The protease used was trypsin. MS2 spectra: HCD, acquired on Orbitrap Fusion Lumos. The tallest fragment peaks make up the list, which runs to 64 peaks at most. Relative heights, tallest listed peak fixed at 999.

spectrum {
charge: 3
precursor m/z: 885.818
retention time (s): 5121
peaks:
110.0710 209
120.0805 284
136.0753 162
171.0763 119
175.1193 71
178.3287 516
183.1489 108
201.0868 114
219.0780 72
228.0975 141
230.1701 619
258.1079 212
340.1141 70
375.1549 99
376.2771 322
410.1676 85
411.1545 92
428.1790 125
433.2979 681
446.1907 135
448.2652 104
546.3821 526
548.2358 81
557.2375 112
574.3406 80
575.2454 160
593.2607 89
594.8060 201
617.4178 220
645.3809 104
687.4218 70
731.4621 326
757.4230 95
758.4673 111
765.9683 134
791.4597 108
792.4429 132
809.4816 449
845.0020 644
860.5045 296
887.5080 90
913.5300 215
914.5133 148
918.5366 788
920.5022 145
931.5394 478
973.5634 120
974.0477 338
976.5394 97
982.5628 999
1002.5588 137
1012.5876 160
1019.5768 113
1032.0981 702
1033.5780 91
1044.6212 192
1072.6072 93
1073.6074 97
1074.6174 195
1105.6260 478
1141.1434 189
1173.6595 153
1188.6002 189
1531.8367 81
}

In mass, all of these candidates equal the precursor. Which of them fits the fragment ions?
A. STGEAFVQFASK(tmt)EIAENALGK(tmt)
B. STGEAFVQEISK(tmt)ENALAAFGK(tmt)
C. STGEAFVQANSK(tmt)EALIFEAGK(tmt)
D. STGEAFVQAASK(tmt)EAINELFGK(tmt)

The answer is A. A count of matched b and y ions gives 20 for A, 10 for B, 10 for C and 10 for D.

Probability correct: 0.99
Peak assignments: 120.0805 Imm-F, 171.0763 b2-H2O, 201.0868 internal-EA, 228.0975 b3-H2O, 230.1701 intact tag, 258.1079 internal-GEA, 375.1549 b4, 376.2771 y1, 428.1790 b5-H2O, 433.2979 y2, 446.1907 b5, 546.3821 y3, 574.3406 internal-SK(tmt)E, 575.2454 b6-H2O, 593.2607 b6, 617.4178 y4, 645.3809 internal-ASK(tmt)E, 687.4218 internal-SK(tmt)EI, 731.4621 y5, 765.9683 y10(2+), 809.4816 y11(2+), 845.0020 y12(2+), 860.5045 y6, 913.5300 y7-H2O, 914.5133 y7-NH3, 918.5366 y13(2+), 931.5394 y7, 973.5634 y14-H2O(2+), 974.0477 y14-NH3(2+), 982.5628 y14(2+), 1032.0981 y15(2+), 1044.6212 y8, 1105.6260 y16(2+), 1141.1434 y17(2+), 1173.6595 y9